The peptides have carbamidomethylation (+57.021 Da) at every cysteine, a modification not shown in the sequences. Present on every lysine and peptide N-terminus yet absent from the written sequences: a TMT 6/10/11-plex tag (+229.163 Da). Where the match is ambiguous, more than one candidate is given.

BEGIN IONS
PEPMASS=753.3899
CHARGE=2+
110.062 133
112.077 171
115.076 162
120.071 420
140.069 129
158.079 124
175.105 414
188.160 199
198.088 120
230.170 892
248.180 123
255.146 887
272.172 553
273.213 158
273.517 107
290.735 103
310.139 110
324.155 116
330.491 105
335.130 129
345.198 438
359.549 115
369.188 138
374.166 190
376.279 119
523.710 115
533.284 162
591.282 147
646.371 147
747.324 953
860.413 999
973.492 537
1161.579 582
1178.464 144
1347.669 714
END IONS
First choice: DNCQLLFNPR
Reliability: firm, 99%
Other possibilities: none
Molecular formula: C62[13C]4H105N18[15N]O19S; Theoretical neutral mass: 1504.7659 Da; Precursor mass error: -0.5 ppm; Bond coverage: 5 of 9; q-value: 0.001; Organism: Homo sapiens; Neutral mass: 1504.765 Da; Order not shown by the fragments: N2-Q4, F7-N8, P9-R10
Peak assignments: 230.170: intact tag, 255.146: y(2)-NH3, 272.172: y(2), 345.198: b(1), 369.188: y(3)-NH3, 533.284: y(4), 591.282: a(3), 646.371: y(5), 747.324: b(4), 860.413: b(5), 973.492: b(6), 1161.579: y(9)

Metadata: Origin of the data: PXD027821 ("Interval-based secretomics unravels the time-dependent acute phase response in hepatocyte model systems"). Source species: Homo sapiens. The study measures time-resolved protein secretion of the hepatocyte cell lines HepG2 and HepaRG after acute-phase stimulation with IL1b or IL6, using short serum-free collection windows over several days. It also tests ADAM and matrix metalloprotease inhibitors, such as TAPI-0, for their effect on cell surface shedding. Samples were multiplexed with TMT labels. Conditions of this sample: material: secretome (cell culture supernatant). The peptides result from digestion with trypsin. Analysis was carried out on Q Exactive.